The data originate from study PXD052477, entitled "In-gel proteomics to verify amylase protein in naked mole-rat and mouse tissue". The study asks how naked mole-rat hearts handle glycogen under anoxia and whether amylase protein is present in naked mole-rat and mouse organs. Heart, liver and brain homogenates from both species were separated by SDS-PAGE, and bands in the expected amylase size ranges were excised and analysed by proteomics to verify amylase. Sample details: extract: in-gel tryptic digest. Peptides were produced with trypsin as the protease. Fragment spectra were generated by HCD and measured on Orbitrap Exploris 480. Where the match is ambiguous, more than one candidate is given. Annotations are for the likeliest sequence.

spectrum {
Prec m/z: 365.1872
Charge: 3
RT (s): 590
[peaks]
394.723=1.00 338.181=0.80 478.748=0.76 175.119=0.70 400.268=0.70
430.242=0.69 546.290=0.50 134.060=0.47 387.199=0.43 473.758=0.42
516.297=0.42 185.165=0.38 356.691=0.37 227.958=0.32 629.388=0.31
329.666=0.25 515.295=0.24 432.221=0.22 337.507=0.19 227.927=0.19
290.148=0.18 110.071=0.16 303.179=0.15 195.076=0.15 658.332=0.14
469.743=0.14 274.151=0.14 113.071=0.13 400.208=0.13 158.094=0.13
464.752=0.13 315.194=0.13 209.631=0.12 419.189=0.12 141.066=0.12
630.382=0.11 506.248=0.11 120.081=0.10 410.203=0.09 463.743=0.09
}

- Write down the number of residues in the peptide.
  9 residues long.

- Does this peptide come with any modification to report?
  Yes, the peptide has oxidation on M1.

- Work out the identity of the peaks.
  y6^2 (394.723); y5^2 (338.181); y1 (175.119); y7^2 (430.242); y8^2 (473.758); y5-NH3^2 (329.666); y5-NH3 (658.332); y4^2 (274.151); y1-NH3 (158.094); y8-H2O^2 (464.752); y3^2 (209.631)

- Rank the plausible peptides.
  M(ox)SALQESRR
ID confidence: 99%
Alternative assignments: none

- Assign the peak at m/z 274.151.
  m/z 274.151: y4^2, the last 4 residues (ESRR), charge 2+.

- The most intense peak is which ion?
  m/z 394.723, ion y6^2, the last 6 residues (LQESRR), charge 2+.

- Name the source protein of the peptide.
  Dystrobrevin alpha (Dtna, Q9D2N4, Mus musculus), residues 529 to 537; it is shared, with other genes numbering 5.

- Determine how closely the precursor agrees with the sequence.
  Compared with the calculated m/z (365.1855), the error amounts to +4.7 ppm.